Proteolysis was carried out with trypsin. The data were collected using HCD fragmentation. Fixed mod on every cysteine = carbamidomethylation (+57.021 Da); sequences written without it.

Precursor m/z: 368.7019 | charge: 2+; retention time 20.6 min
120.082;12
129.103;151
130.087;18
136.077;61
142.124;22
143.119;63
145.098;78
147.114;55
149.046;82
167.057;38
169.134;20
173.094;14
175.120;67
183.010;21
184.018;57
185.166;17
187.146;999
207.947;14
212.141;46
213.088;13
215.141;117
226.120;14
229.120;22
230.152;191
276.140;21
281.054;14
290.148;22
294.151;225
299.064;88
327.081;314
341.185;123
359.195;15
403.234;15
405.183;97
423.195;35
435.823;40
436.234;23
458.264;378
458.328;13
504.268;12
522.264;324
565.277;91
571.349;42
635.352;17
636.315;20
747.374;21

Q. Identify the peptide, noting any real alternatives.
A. TLVEM(ox)K (prob. 0.99)

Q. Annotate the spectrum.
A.
129.10	y1-H2O
130.09	y1-NH3
147.11	y1
187.15	a2
215.14	b2
229.12	int(VE)
230.15	y2-CH4SO
276.14	y2-H2O
294.15	y2
359.20	y3-CH4SO
405.18	y3-H2O
423.20	y3
458.26	y4-CH4SO
522.26	y4
571.35	y5-CH4SO
635.35	y5